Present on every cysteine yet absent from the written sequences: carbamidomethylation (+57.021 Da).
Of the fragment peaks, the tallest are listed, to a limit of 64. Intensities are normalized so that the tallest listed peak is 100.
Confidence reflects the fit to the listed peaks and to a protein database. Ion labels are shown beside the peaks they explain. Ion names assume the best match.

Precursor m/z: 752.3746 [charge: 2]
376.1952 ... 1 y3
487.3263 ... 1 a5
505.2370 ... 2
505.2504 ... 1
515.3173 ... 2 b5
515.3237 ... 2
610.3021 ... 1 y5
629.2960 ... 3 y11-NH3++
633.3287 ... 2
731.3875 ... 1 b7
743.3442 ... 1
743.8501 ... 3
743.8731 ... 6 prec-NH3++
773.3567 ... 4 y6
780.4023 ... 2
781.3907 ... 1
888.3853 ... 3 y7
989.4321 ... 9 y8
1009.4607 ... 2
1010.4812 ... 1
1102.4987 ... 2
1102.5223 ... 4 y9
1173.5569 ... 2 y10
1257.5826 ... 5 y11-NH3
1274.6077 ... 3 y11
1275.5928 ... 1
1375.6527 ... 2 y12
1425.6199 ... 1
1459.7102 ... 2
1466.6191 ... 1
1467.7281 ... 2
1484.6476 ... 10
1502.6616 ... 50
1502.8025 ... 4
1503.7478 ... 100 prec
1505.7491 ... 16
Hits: {"KTTAITDYAYNSR": "firm, 99%"}
Molecular formula: C65H102N18O23; Monoisotopic mass: 1502.7365 Da; Intensity explained: 58%; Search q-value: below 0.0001; Protein: RHS repeat protein (D1632_08815, A0A3M7LCD3); Precursor neutral mass: 1502.735 Da

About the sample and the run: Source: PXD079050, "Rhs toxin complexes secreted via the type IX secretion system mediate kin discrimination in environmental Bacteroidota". Source species: Chryseobacterium nematophagum. Sample details: material: culture supernatant (secreted proteins); genotype: wild type; time: overnight culture; extract: TCA precipitation. The proteins were cleaved with trypsin. Which instrument? timsTOF HT.